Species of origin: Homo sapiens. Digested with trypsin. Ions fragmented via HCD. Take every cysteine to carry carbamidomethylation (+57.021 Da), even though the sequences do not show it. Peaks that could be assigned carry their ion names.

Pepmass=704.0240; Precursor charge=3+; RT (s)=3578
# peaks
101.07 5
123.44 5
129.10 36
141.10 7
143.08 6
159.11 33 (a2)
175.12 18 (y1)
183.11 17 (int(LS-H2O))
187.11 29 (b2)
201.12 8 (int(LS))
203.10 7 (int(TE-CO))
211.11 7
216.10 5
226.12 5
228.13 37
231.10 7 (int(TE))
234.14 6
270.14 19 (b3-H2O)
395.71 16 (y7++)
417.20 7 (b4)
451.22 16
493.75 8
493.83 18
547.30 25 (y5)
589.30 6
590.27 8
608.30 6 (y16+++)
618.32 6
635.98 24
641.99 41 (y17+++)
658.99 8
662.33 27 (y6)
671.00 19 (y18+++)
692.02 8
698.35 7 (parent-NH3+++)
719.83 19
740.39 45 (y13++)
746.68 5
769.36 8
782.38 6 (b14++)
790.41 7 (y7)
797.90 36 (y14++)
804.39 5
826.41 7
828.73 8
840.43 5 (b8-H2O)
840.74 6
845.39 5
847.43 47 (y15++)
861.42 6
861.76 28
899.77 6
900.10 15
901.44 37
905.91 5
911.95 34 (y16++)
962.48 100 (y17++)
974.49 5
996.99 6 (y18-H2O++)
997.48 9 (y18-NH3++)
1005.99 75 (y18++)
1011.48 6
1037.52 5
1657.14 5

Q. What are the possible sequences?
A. VSTEVDARLSFDKDAMVAR, high, 99%